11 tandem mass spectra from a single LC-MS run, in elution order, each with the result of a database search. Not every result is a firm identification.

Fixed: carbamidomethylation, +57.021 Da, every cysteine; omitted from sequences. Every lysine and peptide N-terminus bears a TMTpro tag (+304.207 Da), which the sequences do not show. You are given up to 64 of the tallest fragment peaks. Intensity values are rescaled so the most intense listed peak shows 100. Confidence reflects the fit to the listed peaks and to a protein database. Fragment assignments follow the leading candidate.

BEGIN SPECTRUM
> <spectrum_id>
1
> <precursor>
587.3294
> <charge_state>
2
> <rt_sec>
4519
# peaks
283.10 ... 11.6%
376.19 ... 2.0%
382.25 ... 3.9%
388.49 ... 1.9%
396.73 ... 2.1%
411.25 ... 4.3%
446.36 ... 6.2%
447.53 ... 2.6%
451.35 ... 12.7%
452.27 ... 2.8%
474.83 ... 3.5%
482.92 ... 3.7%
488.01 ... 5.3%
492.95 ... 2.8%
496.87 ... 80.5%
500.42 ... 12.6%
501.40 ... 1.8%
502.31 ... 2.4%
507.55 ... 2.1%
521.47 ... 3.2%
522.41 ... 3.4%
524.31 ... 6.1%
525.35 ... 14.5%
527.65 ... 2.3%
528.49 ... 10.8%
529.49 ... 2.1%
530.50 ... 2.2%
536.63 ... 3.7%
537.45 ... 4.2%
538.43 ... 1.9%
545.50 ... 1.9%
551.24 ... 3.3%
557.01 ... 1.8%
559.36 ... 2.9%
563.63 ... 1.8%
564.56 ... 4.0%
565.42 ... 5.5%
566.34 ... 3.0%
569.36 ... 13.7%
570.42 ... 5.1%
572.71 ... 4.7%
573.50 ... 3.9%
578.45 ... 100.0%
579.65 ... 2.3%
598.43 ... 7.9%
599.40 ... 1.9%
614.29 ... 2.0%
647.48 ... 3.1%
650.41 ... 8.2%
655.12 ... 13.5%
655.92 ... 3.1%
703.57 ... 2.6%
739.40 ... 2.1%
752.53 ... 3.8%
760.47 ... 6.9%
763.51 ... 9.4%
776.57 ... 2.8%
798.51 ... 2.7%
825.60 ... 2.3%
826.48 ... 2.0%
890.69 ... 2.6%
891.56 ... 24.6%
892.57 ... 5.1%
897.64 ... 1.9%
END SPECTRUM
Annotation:
- prec-H2O(2+), 578.45
- b6, 891.56
- y2, 283.10
- b5, 760.47
- b6 13C, 892.57
- b4, 647.48
- y7, 798.51
- b1, 376.19
Proposed peptide: ALASLMTY
How sure: tentative, 55%
Not ruled out: something unlisted (tentative, 45%)

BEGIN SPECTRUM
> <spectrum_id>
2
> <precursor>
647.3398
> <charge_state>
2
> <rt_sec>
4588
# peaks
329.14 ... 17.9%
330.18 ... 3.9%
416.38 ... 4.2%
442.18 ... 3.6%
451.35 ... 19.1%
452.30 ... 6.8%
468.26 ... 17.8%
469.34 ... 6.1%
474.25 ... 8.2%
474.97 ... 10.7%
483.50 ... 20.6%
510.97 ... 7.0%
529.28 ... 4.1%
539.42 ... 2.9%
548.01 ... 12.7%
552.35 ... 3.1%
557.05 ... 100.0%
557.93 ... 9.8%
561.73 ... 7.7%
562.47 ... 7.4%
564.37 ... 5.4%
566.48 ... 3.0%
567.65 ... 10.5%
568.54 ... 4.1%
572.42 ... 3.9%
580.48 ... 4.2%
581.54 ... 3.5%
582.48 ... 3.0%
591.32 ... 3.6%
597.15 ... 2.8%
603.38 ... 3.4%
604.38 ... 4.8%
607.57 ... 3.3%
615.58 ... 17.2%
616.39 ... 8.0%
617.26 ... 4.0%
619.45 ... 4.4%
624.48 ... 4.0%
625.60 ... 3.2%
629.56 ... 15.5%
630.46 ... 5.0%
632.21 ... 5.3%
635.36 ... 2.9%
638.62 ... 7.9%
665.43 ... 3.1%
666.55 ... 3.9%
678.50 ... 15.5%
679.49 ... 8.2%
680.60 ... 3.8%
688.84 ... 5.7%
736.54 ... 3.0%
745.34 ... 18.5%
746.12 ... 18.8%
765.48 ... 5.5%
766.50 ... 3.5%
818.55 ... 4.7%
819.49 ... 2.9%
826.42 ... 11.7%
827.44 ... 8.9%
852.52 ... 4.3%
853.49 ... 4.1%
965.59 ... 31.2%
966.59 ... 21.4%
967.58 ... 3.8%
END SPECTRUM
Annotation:
- b6, 965.59
- b6 13C, 966.59
- y2, 329.14
- b1, 468.26
- b3, 678.50
- y7, 826.42
- b3 13C, 679.49
- b1 13C, 469.34
- b4, 765.48
- b5, 852.52
- y4, 529.28
- y3, 442.18
- b4 13C, 766.50
Proposed peptide: YPLSSLM[+15.9949]Y
How sure: firm, 99%
Not ruled out: none
Modifications: oxidation on M7; Calculated monoisotopic mass: 1292.6647 Da; Mass error: +0.3 ppm; Matched intensity: 26%; Taxon: Homo sapiens; Order not fixed by the main ion series: P2-L3, M7-Y8

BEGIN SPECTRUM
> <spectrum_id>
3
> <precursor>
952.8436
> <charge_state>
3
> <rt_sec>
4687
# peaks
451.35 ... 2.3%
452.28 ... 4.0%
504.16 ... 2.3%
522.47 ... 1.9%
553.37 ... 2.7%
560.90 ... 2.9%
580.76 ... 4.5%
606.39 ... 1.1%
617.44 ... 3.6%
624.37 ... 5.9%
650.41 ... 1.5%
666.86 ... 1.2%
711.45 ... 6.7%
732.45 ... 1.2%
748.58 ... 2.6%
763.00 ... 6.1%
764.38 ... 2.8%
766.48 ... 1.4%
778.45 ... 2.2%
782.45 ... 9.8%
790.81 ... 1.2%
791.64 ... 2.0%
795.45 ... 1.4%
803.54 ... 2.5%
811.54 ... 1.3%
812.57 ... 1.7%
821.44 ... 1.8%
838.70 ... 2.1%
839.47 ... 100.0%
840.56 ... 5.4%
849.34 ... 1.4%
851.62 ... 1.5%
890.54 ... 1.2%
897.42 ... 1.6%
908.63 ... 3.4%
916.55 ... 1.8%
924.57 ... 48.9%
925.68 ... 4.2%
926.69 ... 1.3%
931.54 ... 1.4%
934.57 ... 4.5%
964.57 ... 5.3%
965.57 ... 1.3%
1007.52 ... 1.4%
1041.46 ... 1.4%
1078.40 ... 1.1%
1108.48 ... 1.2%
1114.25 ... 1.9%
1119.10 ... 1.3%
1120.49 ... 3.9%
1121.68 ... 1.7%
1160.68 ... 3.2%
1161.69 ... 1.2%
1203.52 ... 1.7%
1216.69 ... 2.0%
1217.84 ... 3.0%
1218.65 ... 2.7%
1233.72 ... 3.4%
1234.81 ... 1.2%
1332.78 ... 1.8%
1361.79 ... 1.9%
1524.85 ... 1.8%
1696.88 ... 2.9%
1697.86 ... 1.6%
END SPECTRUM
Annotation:
- b11-H2O(2+), 782.45
- b10(2+), 763.00
- y6, 964.57
- y8(2+), 580.76
- b7, 1120.49
- b8, 1233.72
- y8, 1160.68
- b12, 1696.88
- y11(2+), 748.58
- y12-H2O(2+), 803.54
- y1, 451.35
- y4, 778.45
- b8-NH3, 1216.69
- y10, 1332.78
- b10, 1524.85
- b7 13C, 1121.68
- b12 13C, 1697.86
- y6 13C, 965.57
- b8 13C, 1234.81
- y8 13C, 1161.69
Proposed peptide: NNQFQALLQYGDPVN[+0.9840]AQQAK
How sure: good, 90%
Not ruled out: none
Modifications: deamidation on N15; Calculated monoisotopic mass: 2855.5063 Da; Mass error: +0.9 ppm; Matched intensity: 20%; Taxon: Homo sapiens; Order not fixed by the main ion series: N1-L7, G11-D12, P13-V14, N15-A16, Q17-A19

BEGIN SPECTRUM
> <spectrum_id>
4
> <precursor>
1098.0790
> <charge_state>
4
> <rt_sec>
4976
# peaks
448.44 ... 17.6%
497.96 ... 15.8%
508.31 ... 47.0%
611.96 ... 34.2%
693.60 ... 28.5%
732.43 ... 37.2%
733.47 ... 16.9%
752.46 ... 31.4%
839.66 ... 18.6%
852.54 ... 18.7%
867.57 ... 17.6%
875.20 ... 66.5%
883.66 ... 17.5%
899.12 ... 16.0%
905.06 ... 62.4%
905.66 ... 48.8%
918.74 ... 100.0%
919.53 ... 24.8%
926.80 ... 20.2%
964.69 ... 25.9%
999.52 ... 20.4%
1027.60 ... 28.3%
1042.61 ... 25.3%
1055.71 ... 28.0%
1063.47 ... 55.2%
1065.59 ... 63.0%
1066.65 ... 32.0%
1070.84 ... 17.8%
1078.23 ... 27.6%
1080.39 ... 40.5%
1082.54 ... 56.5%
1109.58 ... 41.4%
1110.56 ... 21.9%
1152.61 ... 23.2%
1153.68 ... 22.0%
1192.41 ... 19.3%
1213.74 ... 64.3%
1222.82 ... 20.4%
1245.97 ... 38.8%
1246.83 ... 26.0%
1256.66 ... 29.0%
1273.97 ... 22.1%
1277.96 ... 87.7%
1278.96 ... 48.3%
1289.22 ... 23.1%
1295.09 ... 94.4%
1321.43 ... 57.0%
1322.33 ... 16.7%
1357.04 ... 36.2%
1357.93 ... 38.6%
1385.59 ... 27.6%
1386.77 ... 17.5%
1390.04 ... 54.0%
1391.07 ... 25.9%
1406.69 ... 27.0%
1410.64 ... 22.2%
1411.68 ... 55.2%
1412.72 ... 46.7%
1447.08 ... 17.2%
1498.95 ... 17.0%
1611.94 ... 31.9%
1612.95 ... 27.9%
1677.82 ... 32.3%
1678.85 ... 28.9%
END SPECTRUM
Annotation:
- b13(2+), 918.74
- y18(2+), 1277.96
- b12(2+), 875.20
- y7, 1065.59
- b18(3+), 905.06
- y19(2+), 1321.43
- y20(2+), 1390.04
- y2, 508.31
- b7, 1109.58
- b4, 732.43
- b18(2+), 1357.04
- y13, 1677.82
- y7 13C, 1066.65
- b11, 1611.94
- y4, 752.46
- b28(3+), 1256.66
- y13 13C, 1678.85
- b9(2+), 693.60
- y14(2+), 1055.71
- b11 13C, 1612.95
- b9, 1385.59
- y21(3+), 964.69
- b22(3+), 1042.61
- y8, 1152.61
- b7 13C, 1110.56
- b21(3+), 999.52
- y20(3+), 926.80
- y13(2+), 839.66
- y5 or a5, 867.57
- b5(2+), 448.44
- b9 13C, 1386.77
- b4 13C, 733.47
- b6(2+), 497.96
Proposed peptide: AQLDYVDLYLIHSPM[+15.9949]SLKPGEELSPTDEN[+0.9840]GK
How sure: good, 95%
Not ruled out: none
Modifications: oxidation on M15 and deamidation on N29; Calculated monoisotopic mass: 4388.2919 Da; Mass error: -1.1 ppm; Matched intensity: 54%; Taxon: Homo sapiens; Order not fixed by the main ion series: A1-D4, L8-Y9, P14-L17, P19-E21, P25-D27, G30-K31

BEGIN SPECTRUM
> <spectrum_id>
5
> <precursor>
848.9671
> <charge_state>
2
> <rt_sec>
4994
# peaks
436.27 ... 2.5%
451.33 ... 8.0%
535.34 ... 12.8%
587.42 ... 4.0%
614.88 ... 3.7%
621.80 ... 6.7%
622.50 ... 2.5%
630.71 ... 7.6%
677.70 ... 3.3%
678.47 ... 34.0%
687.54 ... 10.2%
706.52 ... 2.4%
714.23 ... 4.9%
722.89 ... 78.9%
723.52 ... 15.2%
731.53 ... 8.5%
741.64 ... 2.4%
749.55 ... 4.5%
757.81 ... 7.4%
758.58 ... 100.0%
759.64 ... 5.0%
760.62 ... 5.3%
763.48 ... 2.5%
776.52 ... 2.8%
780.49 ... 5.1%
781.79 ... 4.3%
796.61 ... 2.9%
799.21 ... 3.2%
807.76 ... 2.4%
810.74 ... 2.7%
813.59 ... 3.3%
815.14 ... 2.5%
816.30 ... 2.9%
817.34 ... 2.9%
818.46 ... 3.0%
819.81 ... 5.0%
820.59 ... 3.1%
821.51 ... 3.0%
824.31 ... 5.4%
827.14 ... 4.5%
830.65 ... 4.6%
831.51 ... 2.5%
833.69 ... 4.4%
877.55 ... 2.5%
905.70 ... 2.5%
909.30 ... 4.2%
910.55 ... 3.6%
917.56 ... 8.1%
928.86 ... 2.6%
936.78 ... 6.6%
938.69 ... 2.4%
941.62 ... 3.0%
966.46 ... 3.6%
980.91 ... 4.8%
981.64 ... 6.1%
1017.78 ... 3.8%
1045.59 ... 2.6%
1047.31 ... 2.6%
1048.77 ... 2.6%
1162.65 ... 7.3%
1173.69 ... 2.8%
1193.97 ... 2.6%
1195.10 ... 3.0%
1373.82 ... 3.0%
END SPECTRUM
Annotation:
- b2, 535.34
- b4, 731.53
- b6, 917.56
- y11, 1162.65
- y7, 780.49
- y9, 966.46
- b10, 1373.82
- b5, 818.46
- b8, 1173.69
- b7, 1045.59
- y7-NH3, 763.48
- b1, 436.27
Proposed peptide: MVPVSVQQSLAAY
How sure: good, 90%
Not ruled out: none
Modifications: only the fixed ones; Calculated monoisotopic mass: 1695.9190 Da; Mass error: +0.4 ppm; Matched intensity: 13%; Taxon: Homo sapiens; Order not fixed by the main ion series: P3-V4, S9-L10, A11-Y13

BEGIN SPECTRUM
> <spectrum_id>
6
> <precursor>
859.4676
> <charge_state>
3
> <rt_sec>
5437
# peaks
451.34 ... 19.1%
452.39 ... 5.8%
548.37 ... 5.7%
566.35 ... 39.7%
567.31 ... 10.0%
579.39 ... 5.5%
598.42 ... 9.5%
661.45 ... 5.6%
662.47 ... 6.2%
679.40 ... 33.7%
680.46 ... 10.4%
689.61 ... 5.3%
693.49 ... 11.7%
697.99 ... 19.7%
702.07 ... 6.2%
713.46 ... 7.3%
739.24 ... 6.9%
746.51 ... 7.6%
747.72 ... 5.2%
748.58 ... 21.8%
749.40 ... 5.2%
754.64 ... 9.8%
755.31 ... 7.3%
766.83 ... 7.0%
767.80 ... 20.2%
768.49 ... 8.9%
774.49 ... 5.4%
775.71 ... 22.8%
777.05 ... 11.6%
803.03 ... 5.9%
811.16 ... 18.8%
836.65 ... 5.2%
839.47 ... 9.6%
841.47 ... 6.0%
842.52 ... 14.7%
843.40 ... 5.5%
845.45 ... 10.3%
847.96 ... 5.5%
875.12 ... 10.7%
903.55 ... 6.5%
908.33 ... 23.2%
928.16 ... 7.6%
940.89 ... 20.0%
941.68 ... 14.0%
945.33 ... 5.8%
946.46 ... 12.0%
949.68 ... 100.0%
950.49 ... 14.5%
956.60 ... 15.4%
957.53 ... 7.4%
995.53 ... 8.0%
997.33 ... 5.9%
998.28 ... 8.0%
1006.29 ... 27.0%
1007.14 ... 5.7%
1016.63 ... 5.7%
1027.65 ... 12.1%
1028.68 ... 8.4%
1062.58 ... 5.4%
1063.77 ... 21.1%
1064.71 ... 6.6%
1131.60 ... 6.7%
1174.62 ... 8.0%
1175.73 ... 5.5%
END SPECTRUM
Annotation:
- b13(2+), 949.68
- y2, 566.35
- y3, 679.40
- b14(2+), 1006.29
- b10(2+), 775.71
- b15(2+), 1063.77
- y1, 451.34
- b11(2+), 811.16
- y5, 956.60
- y4, 842.52
- y6, 1027.65
- y3 13C, 680.46
- y2 13C, 567.31
- y6 13C, 1028.68
- y7, 1174.62
- a4, 746.51
- y5 13C, 957.53
- b5, 903.55
- y3-NH3, 662.47
- b9(2+), 702.07
- y1 13C, 452.39
- b6, 1016.63
- y2-H2O, 548.37
- y3-H2O, 661.45
- y4 13C, 843.40
- y7 13C, 1175.73
- b4, 774.49
Proposed peptide: VELQELNDR[+0.9840]FANYIDK
How sure: fair, 65%
Not ruled out: VELQELN[+0.9840]DRFANYIDK (speculative, 35%)
Taxon: Homo sapiens

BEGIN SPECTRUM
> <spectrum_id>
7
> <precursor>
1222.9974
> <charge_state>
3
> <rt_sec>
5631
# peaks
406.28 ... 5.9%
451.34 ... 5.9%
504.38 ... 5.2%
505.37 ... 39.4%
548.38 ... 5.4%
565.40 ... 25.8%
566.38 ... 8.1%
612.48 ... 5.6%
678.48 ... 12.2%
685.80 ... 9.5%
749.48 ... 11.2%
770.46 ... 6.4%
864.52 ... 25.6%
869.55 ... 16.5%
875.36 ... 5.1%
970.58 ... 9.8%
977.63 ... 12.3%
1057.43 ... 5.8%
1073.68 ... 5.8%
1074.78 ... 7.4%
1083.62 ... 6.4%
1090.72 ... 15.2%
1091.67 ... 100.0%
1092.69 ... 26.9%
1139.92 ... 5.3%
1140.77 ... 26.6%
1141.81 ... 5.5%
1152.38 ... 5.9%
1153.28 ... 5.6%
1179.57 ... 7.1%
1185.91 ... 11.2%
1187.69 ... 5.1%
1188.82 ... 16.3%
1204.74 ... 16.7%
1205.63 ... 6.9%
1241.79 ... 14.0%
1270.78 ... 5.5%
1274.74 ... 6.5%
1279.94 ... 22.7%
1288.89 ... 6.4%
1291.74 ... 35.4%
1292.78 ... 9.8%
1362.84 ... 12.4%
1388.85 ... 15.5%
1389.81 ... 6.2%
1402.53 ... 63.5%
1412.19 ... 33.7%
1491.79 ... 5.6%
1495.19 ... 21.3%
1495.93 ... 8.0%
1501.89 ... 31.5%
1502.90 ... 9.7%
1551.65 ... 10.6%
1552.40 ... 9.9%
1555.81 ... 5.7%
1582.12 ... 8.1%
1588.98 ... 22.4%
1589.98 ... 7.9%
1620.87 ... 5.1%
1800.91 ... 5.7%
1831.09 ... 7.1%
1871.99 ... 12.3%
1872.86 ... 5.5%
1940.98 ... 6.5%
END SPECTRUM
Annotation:
- y7, 1091.67
- b25(2+), 1402.53
- b2, 505.37
- y9, 1291.74
- b12, 1501.89
- y7 13C, 1092.69
- b9, 1140.77
- y2, 565.40
- y5, 864.52
- b23-H2O(2+), 1279.94
- b13, 1588.98
- b27(2+), 1495.19
- y8, 1204.74
- b6, 869.55
- b21(2+), 1188.82
- b11, 1388.85
- b10, 1241.79
- y10, 1362.84
- y6, 977.63
- y3, 678.48
- y4, 749.48
- b28(2+), 1551.65
- y9 13C, 1292.78
- b7, 970.58
- b12 13C, 1502.90
- y28(2+), 1582.12
- y2 13C, 566.38
- b13 13C, 1589.98
- b21-H2O(2+), 1179.57
- b16, 1831.09
- y8 13C, 1205.63
- y9-NH3, 1274.74
- b5, 770.46
- b23(2+), 1288.89
- y18(2+), 1083.62
- b11 13C, 1389.81
- y1, 451.34
- b1, 406.28
- y7-H2O, 1073.68
- y11, 1491.79
- b9 13C, 1141.81
- y2-NH3, 548.38
- y8-NH3, 1187.69
- y12, 1620.87
Proposed peptide: TVPPAVTGITFLSGGQSEEEASINLN[+0.9840]AINK
How sure: firm, 98%
Not ruled out: none
Modifications: deamidation on N26; Calculated monoisotopic mass: 3665.9649 Da; Mass error: +1.5 ppm; Matched intensity: 81%; Taxon: Homo sapiens; Order not fixed by the main ion series: P3-A5, G8-I9, G14-Q16, S17-E18

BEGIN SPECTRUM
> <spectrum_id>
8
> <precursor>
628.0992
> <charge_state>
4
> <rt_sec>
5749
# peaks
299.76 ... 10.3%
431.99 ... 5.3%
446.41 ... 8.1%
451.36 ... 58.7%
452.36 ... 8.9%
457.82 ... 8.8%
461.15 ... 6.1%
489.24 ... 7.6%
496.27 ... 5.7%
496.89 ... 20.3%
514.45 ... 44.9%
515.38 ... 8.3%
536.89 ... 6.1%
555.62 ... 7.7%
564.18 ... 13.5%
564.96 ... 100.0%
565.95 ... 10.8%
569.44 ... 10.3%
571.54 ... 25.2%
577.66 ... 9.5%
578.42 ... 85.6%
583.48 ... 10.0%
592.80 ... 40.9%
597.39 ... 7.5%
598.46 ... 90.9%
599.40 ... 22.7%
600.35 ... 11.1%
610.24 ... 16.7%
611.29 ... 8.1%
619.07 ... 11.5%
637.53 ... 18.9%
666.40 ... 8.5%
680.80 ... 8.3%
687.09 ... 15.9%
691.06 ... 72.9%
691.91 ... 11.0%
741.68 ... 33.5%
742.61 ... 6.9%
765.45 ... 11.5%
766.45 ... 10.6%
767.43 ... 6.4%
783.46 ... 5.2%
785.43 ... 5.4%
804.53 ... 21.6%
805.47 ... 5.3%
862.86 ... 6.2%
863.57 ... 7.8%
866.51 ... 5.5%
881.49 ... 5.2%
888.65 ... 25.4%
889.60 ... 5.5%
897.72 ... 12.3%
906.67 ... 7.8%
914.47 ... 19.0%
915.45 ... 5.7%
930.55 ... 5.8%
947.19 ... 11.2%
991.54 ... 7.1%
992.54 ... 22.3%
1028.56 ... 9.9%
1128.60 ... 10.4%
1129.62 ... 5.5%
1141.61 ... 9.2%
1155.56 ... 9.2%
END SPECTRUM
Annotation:
- b7(2+), 564.96
- y2, 598.46
- y10(2+), 691.06
- y1, 451.36
- b6(2+), 514.45
- y11(2+), 741.68
- y2 13C, 599.40
- b12-H2O(2+), 804.53
- b5, 914.47
- b14-H2O(2+), 897.72
- b15-H2O(2+), 947.19
- b7, 1128.60
- b2, 569.44
- y2(2+), 299.76
- y1 13C, 452.36
- b14(2+), 906.67
- b5 13C, 915.45
- b7 13C, 1129.62
- y5-NH3, 866.51
- b4, 785.43
Proposed peptide: TYTDELTPIESAVSVFK as its M+1 isotope
How sure: good, 85%
Not ruled out: something unlisted (speculative, 15%)
Modifications: only the fixed ones; Calculated monoisotopic mass: 2507.3656 Da; Matched intensity: 50%; Taxon: Homo sapiens; Order not fixed by the main ion series: T1-Y2, T3-D4, P8-S14

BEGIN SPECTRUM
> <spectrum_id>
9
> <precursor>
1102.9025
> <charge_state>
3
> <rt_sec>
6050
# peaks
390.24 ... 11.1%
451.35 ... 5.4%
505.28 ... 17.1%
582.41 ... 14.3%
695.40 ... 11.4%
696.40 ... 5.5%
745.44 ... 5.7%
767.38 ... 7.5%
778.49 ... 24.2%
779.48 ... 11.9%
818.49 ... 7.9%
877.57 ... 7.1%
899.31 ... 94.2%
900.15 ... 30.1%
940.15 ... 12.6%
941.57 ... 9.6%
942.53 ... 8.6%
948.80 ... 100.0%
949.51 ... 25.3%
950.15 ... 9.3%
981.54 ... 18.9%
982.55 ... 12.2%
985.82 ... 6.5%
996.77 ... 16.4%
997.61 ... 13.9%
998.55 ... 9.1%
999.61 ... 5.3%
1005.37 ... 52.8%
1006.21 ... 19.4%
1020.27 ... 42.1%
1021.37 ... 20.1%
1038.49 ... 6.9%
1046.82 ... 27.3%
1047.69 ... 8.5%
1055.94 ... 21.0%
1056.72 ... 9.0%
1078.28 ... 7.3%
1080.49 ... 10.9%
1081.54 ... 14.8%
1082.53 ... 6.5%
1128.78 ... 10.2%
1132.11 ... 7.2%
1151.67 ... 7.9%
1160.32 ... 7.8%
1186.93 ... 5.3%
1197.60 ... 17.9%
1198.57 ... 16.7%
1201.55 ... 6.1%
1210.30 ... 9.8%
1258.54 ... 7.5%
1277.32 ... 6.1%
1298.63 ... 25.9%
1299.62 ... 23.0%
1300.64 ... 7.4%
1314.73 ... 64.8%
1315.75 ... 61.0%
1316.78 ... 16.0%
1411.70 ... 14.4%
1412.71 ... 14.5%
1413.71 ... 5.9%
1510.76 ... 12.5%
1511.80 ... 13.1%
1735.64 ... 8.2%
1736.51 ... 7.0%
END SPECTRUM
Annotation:
- y17(2+) or b15(2+), 948.80
- y16(2+) or b14(2+), 899.31
- b9, 1314.73
- b9 13C, 1315.75
- b16(2+), 1005.37
- b17-H2O(2+), 1046.82
- y11, 1298.63
- y11 13C, 1299.62
- b17(2+), 1055.94
- b6, 981.54
- y10, 1197.60
- y4, 505.28
- y10 13C, 1198.57
- y9-NH3, 1081.54
- y12 13C, 1412.71
- y12, 1411.70
- y13 or b11, 1510.76
- b6 13C, 982.55
- y3, 390.24
- y9-H2O, 1080.49
- b5, 818.49
- b8, 1151.67
- y6, 767.38
- y9-NH3 13C, 1082.53
Proposed peptide: EIAEAYLGYPVTNAVITVPAYFN[+0.9840]DSQR
How sure: good, 85%
Not ruled out: something unlisted (speculative, 15%)
Modifications: deamidation on N23; Calculated monoisotopic mass: 3305.6781 Da; Mass error: +2.3 ppm; Matched intensity: 59%; Taxon: Homo sapiens; Order not fixed by the main ion series: E1-A5, L7-G8, P10-V15, V18-Y21, F22-N23, S25-R27

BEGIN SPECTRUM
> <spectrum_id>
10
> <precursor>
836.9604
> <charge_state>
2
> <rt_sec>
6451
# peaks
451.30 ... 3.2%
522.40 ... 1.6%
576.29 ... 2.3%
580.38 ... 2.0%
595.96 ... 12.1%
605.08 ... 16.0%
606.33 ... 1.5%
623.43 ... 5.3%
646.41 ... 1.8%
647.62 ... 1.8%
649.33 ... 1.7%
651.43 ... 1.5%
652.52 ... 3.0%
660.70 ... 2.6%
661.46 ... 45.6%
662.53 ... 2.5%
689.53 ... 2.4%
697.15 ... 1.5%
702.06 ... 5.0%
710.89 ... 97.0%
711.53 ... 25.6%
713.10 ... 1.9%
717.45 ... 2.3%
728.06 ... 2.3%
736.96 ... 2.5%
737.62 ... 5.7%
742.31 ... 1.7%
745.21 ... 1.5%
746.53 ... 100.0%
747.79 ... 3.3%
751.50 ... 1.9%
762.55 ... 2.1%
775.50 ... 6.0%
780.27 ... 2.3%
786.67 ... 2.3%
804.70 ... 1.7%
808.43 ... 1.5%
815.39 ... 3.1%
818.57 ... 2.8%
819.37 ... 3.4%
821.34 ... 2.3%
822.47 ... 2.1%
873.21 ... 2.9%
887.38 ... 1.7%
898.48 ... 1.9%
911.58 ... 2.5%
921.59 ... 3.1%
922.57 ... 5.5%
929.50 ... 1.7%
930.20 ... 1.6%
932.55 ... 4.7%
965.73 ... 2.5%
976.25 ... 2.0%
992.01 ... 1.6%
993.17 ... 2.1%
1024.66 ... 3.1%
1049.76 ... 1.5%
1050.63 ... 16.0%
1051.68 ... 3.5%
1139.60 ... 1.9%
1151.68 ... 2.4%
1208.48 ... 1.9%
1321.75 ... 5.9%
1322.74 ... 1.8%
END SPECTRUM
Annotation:
- b6, 1050.63
- b4, 775.50
- b9, 1321.75
- b5, 922.57
- y6, 623.43
- b6 13C, 1051.68
- b7, 1151.68
- b9 13C, 1322.74
Proposed peptide: LDEIFQTGLVAY
How sure: good, 90%
Not ruled out: none
Modifications: only the fixed ones; Calculated monoisotopic mass: 1671.9044 Da; Mass error: +1.1 ppm; Matched intensity: 10%; Taxon: Homo sapiens; Order not fixed by the main ion series: L1-I4, G8-L9, V10-Y12

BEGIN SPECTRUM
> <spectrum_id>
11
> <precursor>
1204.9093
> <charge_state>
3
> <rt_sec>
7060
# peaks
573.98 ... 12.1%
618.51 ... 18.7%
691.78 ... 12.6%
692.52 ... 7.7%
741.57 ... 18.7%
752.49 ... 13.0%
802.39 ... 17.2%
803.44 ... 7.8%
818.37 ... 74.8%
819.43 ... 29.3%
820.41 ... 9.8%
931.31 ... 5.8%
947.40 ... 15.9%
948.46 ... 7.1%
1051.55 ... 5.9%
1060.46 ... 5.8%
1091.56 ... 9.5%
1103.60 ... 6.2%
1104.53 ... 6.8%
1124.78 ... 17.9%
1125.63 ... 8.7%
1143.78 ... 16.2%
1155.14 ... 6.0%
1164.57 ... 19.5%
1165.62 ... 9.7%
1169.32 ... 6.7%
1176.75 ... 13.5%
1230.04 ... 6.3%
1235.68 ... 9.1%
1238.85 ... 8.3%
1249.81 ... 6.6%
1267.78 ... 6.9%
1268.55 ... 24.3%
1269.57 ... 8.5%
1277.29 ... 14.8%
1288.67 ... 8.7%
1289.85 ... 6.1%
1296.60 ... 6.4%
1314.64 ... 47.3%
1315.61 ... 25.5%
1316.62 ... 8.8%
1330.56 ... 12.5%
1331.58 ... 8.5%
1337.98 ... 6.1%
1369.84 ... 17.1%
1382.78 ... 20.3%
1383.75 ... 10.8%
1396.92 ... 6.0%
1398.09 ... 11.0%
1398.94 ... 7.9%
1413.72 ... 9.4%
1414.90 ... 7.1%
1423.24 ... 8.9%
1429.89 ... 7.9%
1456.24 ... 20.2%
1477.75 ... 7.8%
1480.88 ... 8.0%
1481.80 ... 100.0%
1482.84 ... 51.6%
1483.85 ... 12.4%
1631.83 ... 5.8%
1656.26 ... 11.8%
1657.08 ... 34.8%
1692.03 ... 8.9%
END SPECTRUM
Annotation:
- b11, 1481.80
- y7, 818.37
- b11 13C, 1482.84
- y7 13C, 819.43
- b10, 1382.78
- b8, 1164.57
- b9(2+), 618.51
- b11(2+), 741.57
- y8, 947.40
- b21(2+), 1277.29
- b4, 752.49
- b28(2+), 1656.26
- b23(2+), 1398.09
- b10 13C, 1383.75
- b8 13C, 1165.62
- b9, 1235.68
- b13, 1692.03
- y13, 1477.75
- y8 13C, 948.46
- y9, 1060.46
Proposed peptide: IGYNPDTVAFVPISGWNGDNMLEPSANM[+15.9949]PW
How sure: good, 90%
Not ruled out: none
Modifications: oxidation on M28; Calculated monoisotopic mass: 3611.7026 Da; Mass error: +1.0 ppm; Matched intensity: 48%; Order not fixed by the main ion series: I1-N4, P5-V8, P12-I13, S14-N17, G18-M21, P24-M28, P29-W30

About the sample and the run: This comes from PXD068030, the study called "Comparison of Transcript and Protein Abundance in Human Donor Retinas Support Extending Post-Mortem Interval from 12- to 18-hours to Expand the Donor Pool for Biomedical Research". Sample source (organism): Homo sapiens. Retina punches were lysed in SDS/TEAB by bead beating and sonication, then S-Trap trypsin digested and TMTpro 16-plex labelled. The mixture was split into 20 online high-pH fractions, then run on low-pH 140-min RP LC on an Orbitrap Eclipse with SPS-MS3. Conditions of this sample: material: retina (macular punch inferior to fovea); mixed in multiplex: post-mortem interval 12 h and 18 h, 7 donors; fraction: high pH fraction 29% acetonitrile. The peptides result from digestion with trypsin. MS2 spectra: CID, acquired on Orbitrap Eclipse. Fragments were measured at unit resolution, so match them within 0.5 m/z.